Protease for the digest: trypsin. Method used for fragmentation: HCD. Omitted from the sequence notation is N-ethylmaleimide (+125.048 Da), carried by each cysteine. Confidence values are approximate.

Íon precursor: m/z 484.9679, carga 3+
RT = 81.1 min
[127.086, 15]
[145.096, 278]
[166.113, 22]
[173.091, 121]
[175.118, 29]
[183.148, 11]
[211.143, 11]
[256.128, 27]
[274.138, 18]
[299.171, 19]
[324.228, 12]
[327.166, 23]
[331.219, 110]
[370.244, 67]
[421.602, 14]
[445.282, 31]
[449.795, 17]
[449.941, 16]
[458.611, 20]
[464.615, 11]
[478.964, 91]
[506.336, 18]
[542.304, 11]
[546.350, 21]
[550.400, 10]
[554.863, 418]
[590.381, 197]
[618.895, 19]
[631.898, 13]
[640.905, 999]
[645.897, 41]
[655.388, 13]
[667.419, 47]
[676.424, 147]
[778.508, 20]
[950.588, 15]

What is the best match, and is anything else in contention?
TATAPLLLILDRR (confidence 99%)

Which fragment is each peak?
145.096 a2, 166.113 y2++, 173.091 b2, 175.118 y1, 183.148 internal PL-CO, 211.143 internal PL, 256.128 b3-H2O, 274.138 b3, 324.228 internal PLL, 327.166 b4-H2O, 331.219 y2, 449.795 y7++, 478.964 p-H2O+++, 506.336 y8++, 542.304 y4-NH3, 546.350 y9-NH3++, 554.863 y9++, 590.381 y10++, 631.898 y11-H2O++, 640.905 y11++, 655.388 y5-NH3, 667.419 y12-H2O++, 676.424 y12++

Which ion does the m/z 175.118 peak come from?
The ion at m/z 175.118 is y1, corresponding to the last residue (R), charge 1+.

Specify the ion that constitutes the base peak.
The ion observed at m/z 640.905 is y11++. It represents the last 11 residues (TAPLLLILDRR), charge 2+.

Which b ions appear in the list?
b2 and b3.